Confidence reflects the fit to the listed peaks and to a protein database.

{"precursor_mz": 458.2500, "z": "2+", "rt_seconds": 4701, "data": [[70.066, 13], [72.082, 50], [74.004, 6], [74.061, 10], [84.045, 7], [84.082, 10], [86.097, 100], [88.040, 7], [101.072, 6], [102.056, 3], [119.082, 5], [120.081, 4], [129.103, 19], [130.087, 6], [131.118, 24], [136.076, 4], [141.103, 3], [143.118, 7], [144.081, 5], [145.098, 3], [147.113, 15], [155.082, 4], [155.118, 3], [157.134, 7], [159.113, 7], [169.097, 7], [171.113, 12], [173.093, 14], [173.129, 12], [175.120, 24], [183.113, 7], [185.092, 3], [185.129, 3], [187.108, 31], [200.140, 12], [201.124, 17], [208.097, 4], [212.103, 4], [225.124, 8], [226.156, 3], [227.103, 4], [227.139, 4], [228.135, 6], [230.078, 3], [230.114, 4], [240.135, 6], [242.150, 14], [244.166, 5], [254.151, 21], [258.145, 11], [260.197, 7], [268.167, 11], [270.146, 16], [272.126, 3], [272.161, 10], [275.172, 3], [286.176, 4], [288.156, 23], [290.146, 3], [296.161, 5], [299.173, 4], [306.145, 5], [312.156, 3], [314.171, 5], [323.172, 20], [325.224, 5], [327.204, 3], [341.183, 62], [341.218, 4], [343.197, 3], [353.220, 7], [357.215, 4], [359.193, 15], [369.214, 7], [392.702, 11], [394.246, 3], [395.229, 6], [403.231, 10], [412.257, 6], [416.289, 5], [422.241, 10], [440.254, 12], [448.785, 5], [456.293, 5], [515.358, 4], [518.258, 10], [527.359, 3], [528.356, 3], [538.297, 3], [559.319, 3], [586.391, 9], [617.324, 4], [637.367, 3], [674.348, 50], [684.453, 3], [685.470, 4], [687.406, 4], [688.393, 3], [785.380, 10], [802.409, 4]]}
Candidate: LQGVDLDR
Certainty: very high, 99%
Modified residues: none
Chemical formula: C38H66N12O14
Monoisotopic mass: 914.4821 Da
Precursor error: +3.6 ppm
Share of listed intensity explained: 33%
Backbone bonds with an ion: 7 of 7
Precursor neutral mass: 914.485 Da
Order not fixed by the main ion series: none
What each peak is: 72.082: imm V; 84.045: imm Q-NH3; 86.097: imm L/I; 88.040: imm D; 101.072: imm Q; 175.120: y1; 225.124: b2-NH3; 242.150: b2; 272.126: int GVD; 290.146: y2; 299.173: b3; 392.702: y7-H2O++; 403.231: y3; 518.258: y4; 617.324: y5; 674.348: y6; 785.380: y7-NH3; 802.409: y7

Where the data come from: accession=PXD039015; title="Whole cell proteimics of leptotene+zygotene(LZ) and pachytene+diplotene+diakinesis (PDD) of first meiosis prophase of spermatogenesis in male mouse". Origin (species): Mus musculus. Enzymatic digestion was performed using trypsin. These are HCD spectra acquired on Q Exactive Plus.